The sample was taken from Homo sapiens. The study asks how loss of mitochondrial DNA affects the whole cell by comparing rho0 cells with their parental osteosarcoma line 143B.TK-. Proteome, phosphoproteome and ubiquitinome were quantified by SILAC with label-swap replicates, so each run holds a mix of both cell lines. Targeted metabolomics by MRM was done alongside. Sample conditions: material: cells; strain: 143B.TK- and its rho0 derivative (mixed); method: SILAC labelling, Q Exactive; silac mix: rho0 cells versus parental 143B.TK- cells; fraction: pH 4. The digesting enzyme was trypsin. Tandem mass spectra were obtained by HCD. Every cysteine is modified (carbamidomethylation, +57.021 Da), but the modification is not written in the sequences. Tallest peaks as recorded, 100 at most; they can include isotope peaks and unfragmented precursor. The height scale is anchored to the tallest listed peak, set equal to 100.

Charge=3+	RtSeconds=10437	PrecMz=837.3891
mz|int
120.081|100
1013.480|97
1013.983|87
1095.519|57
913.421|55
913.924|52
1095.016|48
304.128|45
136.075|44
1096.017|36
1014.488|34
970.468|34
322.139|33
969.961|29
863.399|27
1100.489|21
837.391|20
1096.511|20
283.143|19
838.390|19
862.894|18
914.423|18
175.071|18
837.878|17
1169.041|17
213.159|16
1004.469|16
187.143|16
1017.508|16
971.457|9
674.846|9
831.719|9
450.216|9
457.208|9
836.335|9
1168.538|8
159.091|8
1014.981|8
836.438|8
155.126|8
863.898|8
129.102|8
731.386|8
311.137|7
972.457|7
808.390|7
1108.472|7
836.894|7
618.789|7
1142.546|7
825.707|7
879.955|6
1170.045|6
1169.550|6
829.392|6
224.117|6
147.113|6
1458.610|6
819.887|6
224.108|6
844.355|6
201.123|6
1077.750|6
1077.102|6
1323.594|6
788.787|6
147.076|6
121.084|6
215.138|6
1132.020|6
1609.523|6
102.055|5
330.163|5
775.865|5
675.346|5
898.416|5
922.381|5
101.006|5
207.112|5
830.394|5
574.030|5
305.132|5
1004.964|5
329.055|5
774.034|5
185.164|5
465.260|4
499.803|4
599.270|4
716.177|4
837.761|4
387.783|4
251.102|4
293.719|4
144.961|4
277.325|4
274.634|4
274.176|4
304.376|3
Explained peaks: y1 +K at 147.113 | y4 +SSE at 450.216 | y8 at 922.381 | y9 +W at 1108.472 | y10++ +K at 618.789 | y11 +S at 1323.594 | y13++ +NI at 775.865 | y15++ +SS at 862.894 | y16++ +T at 913.421 | y17++ +L at 969.961 | y18++ +S at 1013.480 | y19++ +Y at 1095.016 | y20++ +F at 1168.538 | b2 +SS at 175.071 | b3 +F at 322.139 | y1-H2O at 129.102 | y18-H2O++ at 1004.469 | b3-H2O at 304.128 | a2 at 147.076 | precursor-NH3+++ at 831.719 | precursor+++ at 837.391 | int(LT-CO) at 187.143 | int(SL) at 201.123 | int(LT) at 215.138 | int(YS) at 251.102 | int(FY-CO) at 283.143 | int(FY) at 311.137 | immonium E at 102.055 | immonium F at 120.081 | immonium Y at 136.075 | immonium W at 159.091 | immonium F isotope at 121.084 | b3-H2O isotope at 305.132 | y15++ isotope at 863.399 | y15++ 2nd isotope at 863.898 | y16++ isotope at 913.924 | y16++ 2nd isotope at 914.423 | y17++ isotope at 970.468 | y18-H2O++ isotope at 1004.964 | y18++ isotope at 1013.983 | y18++ 2nd isotope at 1014.488 | y18++ 3rd isotope at 1014.981 | y19++ isotope at 1095.519 | y19++ 2nd isotope at 1096.017 | y19++ 3rd isotope at 1096.511 | y20++ isotope at 1169.041 | y20++ 2nd isotope at 1169.550 | y20++ 3rd isotope at 1170.045
Candidate: SSFYSLTSSNISKWELDDSSEK 99%
Modified residues: none; Formula: C109H164N26O42; Monoisotopic mass: 2509.1496 Da; Precursor mass error: -1.7 ppm; Explained intensity: 76%; Cleavages seen: 13 of 21; Source protein: Nuclear pore complex protein Nup133 (NUP133, Q8WUM0); Observed mass: 2509.145 Da